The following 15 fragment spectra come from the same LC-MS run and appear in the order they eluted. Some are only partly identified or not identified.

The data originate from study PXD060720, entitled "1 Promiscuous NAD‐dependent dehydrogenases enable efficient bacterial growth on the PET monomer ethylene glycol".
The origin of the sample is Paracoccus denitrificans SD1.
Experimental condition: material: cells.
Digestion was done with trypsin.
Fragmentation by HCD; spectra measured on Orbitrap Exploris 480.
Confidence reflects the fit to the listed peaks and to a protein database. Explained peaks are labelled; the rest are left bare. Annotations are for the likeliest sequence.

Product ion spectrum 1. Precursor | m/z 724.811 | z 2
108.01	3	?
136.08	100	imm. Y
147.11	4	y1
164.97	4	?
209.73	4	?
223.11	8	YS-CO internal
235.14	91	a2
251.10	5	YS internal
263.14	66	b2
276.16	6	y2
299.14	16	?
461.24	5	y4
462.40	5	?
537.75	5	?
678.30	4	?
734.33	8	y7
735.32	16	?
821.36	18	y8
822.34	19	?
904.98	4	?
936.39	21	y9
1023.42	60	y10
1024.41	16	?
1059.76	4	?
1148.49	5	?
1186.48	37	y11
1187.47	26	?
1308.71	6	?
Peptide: VYYSN[+0.9840]SGSEANEK (confidence 65%); or VYYSNSGSEAN[+0.9840]EK (confidence 15%); or another sequence or form (confidence 20%)

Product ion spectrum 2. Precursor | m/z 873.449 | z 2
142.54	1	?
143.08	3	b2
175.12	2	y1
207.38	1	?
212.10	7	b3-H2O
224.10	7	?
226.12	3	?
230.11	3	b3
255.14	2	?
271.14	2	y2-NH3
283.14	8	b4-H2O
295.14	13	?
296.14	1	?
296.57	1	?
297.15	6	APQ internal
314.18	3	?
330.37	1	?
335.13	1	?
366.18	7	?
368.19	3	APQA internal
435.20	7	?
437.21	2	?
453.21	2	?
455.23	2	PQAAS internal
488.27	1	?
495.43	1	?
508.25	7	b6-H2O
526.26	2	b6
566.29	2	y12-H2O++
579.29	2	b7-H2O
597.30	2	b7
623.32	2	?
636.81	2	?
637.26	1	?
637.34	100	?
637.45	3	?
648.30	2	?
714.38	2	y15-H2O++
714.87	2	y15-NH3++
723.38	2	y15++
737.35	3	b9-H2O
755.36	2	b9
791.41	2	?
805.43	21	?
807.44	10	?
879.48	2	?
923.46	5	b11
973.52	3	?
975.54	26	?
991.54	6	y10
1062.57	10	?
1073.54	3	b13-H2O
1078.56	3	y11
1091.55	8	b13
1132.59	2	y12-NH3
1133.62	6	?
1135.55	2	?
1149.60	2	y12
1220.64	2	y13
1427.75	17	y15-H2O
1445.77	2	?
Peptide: AASAPQAASPAPAPAQAP[+15.9949]R (confidence 30%); or AASAPQAASPAPAP[+15.9949]AQAPR (confidence 30%); or AASAPQAASP[+15.9949]APAPAQAPR (confidence 10%); or another sequence or form (confidence 30%)

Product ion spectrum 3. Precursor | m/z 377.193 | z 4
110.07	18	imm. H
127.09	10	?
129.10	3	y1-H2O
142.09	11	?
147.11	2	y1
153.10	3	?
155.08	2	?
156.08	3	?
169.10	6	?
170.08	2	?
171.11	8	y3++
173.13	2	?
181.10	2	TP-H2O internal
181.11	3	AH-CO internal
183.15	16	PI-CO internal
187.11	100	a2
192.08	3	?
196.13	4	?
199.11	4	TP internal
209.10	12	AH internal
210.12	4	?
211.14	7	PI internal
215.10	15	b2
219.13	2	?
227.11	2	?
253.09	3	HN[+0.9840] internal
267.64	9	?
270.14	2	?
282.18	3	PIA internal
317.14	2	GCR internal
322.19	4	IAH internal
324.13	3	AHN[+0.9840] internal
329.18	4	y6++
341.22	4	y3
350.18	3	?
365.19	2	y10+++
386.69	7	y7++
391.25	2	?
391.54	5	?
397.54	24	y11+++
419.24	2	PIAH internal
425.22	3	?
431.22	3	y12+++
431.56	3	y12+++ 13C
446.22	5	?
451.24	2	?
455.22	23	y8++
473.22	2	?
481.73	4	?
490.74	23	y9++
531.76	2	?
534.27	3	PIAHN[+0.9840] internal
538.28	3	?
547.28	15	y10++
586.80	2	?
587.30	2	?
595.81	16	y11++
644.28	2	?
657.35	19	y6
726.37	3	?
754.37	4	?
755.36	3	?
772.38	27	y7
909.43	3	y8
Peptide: DVTPIAHN[+0.9840]GCRPPK (confidence 90%)

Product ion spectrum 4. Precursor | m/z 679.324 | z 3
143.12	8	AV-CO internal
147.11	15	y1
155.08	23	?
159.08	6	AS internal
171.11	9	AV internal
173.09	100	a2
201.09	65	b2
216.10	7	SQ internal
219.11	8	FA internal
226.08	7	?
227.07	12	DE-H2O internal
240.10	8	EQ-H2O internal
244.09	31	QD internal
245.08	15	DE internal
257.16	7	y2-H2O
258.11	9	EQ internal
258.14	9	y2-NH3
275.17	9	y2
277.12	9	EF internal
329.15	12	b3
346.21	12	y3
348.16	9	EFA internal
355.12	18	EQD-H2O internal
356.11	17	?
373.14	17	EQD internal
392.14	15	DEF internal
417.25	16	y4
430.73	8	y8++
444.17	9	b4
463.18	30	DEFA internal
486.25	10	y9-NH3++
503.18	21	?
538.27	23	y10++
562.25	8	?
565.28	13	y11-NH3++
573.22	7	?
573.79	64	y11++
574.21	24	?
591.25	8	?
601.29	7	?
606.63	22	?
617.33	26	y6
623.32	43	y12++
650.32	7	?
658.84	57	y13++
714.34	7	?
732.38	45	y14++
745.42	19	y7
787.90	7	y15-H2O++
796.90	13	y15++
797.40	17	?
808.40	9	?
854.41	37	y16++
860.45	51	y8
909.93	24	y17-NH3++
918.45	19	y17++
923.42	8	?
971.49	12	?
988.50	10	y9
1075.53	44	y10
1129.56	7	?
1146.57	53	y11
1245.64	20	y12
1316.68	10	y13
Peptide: AEQDEFAVASQN[+0.9840]KAEAAQK (confidence 99%)
Explained intensity: 83%

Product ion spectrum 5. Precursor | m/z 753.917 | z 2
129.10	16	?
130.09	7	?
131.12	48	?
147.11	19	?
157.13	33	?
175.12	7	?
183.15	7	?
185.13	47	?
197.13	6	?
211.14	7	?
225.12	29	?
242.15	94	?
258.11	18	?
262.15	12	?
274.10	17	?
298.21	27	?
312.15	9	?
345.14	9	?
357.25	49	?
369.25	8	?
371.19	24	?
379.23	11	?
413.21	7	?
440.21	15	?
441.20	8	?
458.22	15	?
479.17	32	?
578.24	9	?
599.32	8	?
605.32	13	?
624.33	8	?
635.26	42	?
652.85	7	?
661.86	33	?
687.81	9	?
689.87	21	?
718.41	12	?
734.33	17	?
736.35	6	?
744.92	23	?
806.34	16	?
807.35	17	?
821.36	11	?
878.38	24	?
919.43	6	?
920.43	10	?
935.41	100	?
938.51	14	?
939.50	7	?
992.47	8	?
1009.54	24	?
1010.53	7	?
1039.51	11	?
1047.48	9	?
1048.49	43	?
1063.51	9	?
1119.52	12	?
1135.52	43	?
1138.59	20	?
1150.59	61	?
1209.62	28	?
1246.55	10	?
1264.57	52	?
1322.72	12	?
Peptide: none found

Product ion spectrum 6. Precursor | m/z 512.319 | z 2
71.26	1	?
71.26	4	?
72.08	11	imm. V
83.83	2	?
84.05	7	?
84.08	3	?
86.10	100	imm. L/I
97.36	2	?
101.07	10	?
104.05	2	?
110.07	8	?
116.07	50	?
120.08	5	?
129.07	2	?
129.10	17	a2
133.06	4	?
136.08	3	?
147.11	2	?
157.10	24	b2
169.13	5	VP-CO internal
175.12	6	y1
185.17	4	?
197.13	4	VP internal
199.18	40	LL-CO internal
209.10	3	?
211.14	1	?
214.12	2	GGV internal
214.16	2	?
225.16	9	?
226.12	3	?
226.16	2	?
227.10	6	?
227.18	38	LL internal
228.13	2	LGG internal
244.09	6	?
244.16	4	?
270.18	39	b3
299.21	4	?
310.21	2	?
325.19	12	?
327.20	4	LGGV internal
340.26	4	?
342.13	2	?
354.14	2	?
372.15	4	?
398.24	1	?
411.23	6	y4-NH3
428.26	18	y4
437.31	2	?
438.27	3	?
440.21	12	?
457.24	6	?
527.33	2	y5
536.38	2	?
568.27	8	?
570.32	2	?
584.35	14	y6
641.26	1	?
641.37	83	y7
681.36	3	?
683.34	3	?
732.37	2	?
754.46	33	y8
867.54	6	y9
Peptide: GVLLGGVPGVR (confidence 99%)
Explained intensity: 68%

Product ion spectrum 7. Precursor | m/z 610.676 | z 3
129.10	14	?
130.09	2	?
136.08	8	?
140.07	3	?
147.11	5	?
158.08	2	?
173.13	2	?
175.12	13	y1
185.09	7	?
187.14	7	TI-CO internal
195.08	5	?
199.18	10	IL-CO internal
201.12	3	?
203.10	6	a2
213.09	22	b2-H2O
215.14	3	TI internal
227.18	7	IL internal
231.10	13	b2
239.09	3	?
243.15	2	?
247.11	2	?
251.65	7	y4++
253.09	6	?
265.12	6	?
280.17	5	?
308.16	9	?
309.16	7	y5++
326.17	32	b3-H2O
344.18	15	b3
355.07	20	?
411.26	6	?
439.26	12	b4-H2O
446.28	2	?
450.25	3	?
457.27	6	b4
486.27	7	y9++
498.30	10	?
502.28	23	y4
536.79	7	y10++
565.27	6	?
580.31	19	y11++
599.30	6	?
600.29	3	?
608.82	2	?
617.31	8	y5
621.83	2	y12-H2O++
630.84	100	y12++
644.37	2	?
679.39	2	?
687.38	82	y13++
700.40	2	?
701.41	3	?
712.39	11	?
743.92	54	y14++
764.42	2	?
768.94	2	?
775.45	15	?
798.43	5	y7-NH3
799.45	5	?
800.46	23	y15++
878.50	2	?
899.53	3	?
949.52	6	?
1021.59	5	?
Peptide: ETILITSTGVVVN[+0.9840]GNRR (confidence 99%)
Explained intensity: 71%

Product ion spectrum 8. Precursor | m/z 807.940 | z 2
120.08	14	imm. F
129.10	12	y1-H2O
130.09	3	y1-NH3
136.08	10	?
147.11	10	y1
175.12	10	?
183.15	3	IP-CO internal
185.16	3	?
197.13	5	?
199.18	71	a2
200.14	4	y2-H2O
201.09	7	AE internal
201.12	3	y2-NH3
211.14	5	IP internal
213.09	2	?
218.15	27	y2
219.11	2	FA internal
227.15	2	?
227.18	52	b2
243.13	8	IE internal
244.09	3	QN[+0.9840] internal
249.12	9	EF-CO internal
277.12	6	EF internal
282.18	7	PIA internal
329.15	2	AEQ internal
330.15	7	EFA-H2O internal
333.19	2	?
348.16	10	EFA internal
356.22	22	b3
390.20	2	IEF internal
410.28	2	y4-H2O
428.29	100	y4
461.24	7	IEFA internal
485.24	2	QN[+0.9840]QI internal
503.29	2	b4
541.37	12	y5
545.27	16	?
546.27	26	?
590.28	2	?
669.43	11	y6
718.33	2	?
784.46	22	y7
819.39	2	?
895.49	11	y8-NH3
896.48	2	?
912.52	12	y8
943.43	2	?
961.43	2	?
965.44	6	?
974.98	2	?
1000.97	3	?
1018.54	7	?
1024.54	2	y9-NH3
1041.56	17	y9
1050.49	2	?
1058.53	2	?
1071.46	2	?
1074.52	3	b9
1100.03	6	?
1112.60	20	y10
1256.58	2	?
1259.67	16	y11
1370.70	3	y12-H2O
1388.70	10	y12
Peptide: LIEFAEQN[+0.9840]QIPIAK (confidence 99%)
Explained intensity: 82%

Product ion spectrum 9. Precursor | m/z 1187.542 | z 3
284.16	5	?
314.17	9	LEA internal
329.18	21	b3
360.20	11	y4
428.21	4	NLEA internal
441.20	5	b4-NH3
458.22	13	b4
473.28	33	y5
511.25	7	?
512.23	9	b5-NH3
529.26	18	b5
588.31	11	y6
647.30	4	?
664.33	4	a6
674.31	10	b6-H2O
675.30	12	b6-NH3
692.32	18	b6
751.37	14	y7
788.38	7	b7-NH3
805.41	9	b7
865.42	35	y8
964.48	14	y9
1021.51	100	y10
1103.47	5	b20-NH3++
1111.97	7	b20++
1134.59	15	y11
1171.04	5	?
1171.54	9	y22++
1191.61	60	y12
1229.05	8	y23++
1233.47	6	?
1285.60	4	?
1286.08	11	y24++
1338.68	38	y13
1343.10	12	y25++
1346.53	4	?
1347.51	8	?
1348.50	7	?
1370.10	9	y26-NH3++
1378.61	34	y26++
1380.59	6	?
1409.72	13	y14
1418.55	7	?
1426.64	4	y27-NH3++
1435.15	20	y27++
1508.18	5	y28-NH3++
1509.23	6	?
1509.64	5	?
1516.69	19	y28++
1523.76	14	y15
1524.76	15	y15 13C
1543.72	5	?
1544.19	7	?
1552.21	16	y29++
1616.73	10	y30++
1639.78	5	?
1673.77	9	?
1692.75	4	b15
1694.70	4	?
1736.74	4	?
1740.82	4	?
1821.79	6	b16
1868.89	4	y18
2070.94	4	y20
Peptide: TNLEAYIANNDRDSN[+0.9840]ETDNAFGIGVNYDLGGAR (confidence 75%); or TNLEAYIAN[+0.9840]NDRDSNETDNAFGIGVNYDLGGAR (confidence 5%); or TNLEAYIANN[+0.9840]DRDSNETDNAFGIGVNYDLGGAR (confidence 5%); or another sequence or form (confidence 15%)

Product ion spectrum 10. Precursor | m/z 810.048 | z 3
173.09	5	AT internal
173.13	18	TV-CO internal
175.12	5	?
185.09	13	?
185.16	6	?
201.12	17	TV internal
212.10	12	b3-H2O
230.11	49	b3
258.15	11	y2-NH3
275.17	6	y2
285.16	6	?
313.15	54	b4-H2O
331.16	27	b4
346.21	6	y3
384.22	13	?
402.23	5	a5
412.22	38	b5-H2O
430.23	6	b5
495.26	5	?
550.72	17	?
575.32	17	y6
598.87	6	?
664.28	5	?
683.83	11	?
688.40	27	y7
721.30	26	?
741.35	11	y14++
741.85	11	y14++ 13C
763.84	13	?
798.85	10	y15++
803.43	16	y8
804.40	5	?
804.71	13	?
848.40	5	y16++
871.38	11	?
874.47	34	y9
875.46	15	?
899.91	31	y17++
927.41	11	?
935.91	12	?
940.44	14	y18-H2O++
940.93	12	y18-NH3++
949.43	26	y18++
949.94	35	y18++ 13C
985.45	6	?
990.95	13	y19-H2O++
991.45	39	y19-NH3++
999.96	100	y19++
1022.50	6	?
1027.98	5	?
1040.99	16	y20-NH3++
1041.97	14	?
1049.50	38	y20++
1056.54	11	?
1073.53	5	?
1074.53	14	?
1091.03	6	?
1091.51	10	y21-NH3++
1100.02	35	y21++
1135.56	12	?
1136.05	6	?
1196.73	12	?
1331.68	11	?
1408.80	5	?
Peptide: TGATVTVCVDDVQNIADLSAAAQK with a calcium ion in place of two protons (+37.947 Da); the site is not settled (confidence 40%); or another sequence or form (confidence 60%)

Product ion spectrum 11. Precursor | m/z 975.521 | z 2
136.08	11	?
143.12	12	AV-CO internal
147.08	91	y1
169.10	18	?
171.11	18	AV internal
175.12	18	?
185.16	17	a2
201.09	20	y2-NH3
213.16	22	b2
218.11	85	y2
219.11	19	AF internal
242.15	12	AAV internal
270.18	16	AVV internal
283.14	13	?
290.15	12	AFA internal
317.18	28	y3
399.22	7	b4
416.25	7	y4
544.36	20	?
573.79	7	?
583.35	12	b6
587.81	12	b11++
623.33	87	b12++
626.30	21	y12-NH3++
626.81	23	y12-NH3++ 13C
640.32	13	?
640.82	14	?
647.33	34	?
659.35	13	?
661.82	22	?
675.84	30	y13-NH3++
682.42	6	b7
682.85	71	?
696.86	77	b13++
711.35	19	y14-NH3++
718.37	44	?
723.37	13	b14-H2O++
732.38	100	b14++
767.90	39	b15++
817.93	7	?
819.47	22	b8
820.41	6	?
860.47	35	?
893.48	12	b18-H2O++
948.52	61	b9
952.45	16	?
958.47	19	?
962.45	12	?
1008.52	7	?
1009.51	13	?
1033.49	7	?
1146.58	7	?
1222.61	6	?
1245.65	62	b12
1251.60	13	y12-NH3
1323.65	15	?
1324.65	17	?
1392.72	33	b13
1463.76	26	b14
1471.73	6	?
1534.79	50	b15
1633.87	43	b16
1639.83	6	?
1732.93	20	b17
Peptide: VLADLAVHEPEAFAAVVAQ (confidence 99%)
Explained intensity: 71%

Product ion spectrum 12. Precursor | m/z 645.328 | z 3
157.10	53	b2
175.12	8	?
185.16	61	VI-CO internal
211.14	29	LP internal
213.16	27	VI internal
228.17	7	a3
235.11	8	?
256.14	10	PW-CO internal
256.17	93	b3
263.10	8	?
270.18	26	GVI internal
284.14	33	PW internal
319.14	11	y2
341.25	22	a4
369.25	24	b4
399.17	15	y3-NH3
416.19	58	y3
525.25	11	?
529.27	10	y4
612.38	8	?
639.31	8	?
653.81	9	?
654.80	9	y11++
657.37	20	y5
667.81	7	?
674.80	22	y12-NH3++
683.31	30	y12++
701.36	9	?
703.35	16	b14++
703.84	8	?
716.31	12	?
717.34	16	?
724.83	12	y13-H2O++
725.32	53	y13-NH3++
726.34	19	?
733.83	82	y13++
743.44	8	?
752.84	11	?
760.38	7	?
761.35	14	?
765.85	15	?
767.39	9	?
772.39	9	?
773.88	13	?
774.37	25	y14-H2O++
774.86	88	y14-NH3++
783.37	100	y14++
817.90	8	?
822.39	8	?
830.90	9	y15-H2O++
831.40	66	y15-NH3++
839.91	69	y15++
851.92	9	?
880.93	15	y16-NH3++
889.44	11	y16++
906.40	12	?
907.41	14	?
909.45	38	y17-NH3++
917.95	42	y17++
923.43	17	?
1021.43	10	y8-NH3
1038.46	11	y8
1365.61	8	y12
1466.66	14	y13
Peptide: VGVIVTGGNVDLDKLPWN plus a calcium ion in place of two protons (+37.947 Da), site not determined (confidence 90%)

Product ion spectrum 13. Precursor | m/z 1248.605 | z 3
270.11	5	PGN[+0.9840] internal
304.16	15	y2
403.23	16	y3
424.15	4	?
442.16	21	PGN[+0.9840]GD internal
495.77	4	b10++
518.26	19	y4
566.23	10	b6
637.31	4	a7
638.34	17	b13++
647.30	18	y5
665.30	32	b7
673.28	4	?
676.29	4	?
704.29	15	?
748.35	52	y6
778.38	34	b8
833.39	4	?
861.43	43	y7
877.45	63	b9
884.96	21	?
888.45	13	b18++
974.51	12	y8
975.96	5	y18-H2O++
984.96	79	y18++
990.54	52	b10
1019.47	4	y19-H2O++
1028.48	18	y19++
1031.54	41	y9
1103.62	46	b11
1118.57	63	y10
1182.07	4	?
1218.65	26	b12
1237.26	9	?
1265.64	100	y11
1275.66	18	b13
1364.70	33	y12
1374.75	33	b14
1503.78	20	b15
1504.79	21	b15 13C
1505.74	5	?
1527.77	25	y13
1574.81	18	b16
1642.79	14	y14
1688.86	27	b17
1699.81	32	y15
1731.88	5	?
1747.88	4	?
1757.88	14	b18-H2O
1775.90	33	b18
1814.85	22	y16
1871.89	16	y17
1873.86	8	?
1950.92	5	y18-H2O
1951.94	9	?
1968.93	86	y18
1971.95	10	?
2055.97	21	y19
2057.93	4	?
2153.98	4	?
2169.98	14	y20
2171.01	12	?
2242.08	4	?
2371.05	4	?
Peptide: GGEANHVLVLIDGVEANSPGN[+0.9840]GDYVFSGLLTEDVER (confidence 98%)
Explained intensity: 90%

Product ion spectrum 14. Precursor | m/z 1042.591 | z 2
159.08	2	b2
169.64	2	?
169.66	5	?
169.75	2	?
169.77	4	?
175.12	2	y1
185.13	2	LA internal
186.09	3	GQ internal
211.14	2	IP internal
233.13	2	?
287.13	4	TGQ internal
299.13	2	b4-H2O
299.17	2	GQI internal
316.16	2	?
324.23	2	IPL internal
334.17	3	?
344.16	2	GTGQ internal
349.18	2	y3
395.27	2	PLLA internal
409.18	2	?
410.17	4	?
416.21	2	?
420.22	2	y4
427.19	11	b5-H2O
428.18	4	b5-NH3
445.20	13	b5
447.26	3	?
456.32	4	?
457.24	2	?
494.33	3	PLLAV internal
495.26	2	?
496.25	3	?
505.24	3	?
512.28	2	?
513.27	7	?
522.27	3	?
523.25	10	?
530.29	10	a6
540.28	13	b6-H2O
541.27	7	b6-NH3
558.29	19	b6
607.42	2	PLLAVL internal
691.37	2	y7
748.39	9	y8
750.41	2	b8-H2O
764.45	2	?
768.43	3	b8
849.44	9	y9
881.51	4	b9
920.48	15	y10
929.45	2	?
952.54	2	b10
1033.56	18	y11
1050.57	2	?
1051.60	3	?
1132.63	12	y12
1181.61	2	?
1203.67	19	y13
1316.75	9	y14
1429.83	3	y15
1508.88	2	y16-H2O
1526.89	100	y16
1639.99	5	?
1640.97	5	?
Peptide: TGTGQIPLLAVLATGGTIASSR (confidence 99%)
Explained intensity: 79%

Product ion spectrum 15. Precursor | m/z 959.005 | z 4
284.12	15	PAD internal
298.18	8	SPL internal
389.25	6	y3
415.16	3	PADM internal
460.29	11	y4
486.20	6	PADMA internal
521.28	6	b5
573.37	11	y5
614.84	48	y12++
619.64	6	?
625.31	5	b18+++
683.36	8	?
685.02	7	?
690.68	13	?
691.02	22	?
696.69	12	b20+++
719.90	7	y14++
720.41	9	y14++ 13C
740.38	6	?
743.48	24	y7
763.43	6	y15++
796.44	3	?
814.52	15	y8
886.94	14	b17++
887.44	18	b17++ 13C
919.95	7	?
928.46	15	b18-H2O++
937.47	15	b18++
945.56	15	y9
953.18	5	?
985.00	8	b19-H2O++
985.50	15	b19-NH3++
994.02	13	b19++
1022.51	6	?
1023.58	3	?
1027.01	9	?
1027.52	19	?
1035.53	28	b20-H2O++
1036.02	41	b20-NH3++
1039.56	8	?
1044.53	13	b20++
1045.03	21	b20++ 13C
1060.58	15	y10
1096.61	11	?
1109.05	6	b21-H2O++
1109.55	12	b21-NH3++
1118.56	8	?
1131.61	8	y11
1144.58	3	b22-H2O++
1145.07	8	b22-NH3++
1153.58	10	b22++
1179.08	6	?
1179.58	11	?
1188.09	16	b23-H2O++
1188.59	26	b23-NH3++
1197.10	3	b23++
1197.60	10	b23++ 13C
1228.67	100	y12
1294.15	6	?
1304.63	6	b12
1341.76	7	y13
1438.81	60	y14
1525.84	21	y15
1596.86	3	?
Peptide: QALHAAELGFEHPVSGQTLTFASPLPADMAGLLATLR selected as M+2 (confidence 99%)
Explained intensity: 81%